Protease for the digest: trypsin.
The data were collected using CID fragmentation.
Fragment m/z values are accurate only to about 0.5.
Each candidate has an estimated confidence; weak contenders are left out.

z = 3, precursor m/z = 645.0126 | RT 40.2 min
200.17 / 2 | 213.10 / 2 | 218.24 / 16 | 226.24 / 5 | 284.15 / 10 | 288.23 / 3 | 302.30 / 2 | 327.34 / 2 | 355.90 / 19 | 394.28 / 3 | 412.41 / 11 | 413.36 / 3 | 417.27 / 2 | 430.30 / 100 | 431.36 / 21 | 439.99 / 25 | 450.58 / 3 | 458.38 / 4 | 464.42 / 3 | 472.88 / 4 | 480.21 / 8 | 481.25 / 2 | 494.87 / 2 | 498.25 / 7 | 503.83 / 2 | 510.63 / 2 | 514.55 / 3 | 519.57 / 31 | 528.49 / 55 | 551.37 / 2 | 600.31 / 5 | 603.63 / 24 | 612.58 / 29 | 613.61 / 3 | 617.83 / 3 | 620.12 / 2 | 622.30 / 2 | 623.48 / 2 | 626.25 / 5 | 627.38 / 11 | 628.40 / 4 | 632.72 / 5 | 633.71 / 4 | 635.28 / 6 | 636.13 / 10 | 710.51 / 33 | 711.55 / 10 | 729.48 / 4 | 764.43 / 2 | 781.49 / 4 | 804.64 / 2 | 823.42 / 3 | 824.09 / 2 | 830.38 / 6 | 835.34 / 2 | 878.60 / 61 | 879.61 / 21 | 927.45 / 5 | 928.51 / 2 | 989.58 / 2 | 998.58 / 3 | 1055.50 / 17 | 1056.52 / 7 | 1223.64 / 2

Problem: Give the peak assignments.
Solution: y2 288.23 | b3 327.34 | y6++ 355.90 | y3 417.27 | y8++ 439.99 | b9++ 464.42 | b10-H2O++ 519.57 | b10++ 528.49 | b12-H2O++ 603.63 | b12++ 612.58 | y6 710.51 | y6 iso1 711.55 | b8 764.43 | y7 781.49 | b16++ 823.42 | y8 878.60 | y8 iso1 879.61 | b9 927.45 | b9 iso1 928.51 | b10 1055.50 | b10 iso1 1056.52 | b12 1223.64

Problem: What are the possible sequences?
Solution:
1) TPKPPEGGYQPAPPVEIR, secure

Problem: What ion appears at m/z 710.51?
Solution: m/z 710.51 is assigned as y6, that is, the last 6 residues (PPVEIR), charge 1+.

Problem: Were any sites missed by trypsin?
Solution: No, none.